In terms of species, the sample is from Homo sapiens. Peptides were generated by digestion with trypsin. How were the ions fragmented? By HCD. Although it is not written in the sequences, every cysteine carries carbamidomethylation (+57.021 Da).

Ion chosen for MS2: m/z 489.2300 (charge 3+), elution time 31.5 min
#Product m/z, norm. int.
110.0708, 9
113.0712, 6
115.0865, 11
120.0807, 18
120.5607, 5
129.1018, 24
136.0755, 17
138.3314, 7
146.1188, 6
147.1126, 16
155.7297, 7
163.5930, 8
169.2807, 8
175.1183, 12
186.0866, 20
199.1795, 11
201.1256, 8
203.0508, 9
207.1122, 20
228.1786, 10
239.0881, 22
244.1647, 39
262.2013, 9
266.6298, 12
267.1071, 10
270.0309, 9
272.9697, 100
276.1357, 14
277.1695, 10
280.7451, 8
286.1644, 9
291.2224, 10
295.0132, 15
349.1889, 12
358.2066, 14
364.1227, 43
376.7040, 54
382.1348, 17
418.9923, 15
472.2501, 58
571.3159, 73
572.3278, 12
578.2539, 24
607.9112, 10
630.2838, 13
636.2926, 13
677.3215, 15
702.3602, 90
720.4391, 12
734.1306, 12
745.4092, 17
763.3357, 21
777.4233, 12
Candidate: EHDPVGQMVNNPK with an M+1 precursor, probability 80%; or EHDPVGQ[Deamidated]MVNNPK, probability 10%
A deamidated peptide is hard to tell from a heavier isotope of the unmodified one.
Measured neutral mass: 1464.668 Da (M+1 peak)
Assigned peaks (best match):
147.11  y1
244.16  y2
358.21  y3
472.25  y4
571.32  y5
286.16  y5 2+
702.36  y6
267.11  b2
382.13  b3
578.25  b5
763.34  b7
129.10  y1-H2O
364.12  b3-H2O
186.09  GQ internal
110.07  imm H